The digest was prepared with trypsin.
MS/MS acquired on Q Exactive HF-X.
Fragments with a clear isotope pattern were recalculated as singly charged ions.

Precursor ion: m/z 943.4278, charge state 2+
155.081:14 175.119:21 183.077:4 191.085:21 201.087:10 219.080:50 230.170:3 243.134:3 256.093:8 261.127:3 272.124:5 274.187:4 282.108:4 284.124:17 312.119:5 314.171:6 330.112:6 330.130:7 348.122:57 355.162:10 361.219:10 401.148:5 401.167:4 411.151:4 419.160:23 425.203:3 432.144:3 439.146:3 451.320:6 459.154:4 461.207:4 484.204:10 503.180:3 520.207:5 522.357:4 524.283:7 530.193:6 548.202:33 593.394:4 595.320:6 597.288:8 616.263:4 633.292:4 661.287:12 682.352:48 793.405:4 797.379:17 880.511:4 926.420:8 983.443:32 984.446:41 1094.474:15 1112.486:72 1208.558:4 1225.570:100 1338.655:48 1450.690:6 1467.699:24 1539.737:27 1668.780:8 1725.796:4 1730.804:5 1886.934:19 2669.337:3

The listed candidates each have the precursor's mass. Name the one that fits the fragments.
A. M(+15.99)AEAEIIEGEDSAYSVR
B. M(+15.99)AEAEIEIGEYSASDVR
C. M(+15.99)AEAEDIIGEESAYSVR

A: M(+15.99)AEAEIIEGEDSAYSVR.

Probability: 99%
Annotated peaks:
* 175.12 = y1+
* 274.19 = y2+
* 361.22 = y3+
* 524.28 = y4+
* 595.32 = y5+
* 682.35 = y6+
* 797.38 = y7+
* 926.42 = y8+
* 983.44 = y9+
* 1112.49 = y10+
* 1225.57 = y11+
* 1338.66 = y12+
* 1467.70 = y13+
* 219.08 = b2+
* 348.12 = b3+
* 419.16 = b4+
* 548.20 = b5+
* 661.29 = b6+
* 1094.47 = y10-H2O+
* 155.08 = b2-CH4SO+
* 284.12 = b3-CH4SO+
* 330.11 = b3-H2O+
* 355.16 = b4-CH4SO+
* 401.15 = b4-H2O+
* 484.20 = b5-CH4SO+
* 530.19 = b5-H2O+
* 597.29 = b6-CH4SO+
* 191.09 = a2+
* 520.21 = a5+
* 633.29 = a6+
* 183.08 = internal AE-H2O
* 201.09 = internal AE
* 243.13 = internal EI
* 272.12 = internal AEA
* 312.12 = internal EAE-H2O
* 314.17 = internal AEI
* 330.13 = internal EAE
* 401.17 = internal AEAE